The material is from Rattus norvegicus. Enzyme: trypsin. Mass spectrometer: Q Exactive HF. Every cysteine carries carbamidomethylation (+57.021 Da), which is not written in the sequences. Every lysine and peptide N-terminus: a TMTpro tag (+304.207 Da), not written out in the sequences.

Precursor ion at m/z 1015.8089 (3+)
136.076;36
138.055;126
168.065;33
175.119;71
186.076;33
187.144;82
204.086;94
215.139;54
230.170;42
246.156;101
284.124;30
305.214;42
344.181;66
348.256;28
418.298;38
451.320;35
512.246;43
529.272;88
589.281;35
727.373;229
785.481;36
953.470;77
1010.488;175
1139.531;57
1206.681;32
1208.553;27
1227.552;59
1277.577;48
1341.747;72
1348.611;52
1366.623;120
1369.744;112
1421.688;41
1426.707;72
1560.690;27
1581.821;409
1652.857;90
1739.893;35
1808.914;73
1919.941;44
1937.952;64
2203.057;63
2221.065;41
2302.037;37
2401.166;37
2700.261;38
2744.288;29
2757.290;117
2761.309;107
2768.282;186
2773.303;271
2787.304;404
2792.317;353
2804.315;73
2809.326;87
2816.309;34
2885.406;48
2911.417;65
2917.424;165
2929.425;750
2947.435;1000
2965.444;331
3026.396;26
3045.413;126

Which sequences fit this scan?
1. IVERPYSGYPDASS(ph)EGPEPTPGEAR - 90%
2. IVERPYSGYPDAS(ph)SEGPEPTPGEAR - 10%

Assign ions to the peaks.
  1581.821 b11+
  2773.303 b24-H3PO4+
  727.373 y7+
  1010.488 y10+
  3045.413 parent+
  1366.623 y14-H3PO4+
  1369.744 b9+
  246.156 y2+
  1652.857 b12+
  529.272 y5+
  953.470 y9+
  1808.914 b14-H3PO4+
  1341.747 a9+
  175.119 y1+
  1937.952 b15-H3PO4+
  1139.531 y11+
  512.246 y5-NH3+
  305.214 intact tag
  2221.065 b18-H3PO4+
  418.298 b1+
  2302.037 b18-NH3+
  136.076 imm. Y
  785.481 b4-NH3+
  1739.893 b13+
  1206.681 b8+
  284.124 PDA internal
  1208.553 b19++

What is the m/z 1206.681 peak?
m/z 1206.681 is b8+: the first 8 residues (IVERPYSG), charge 1+.

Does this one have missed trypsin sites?
There are none.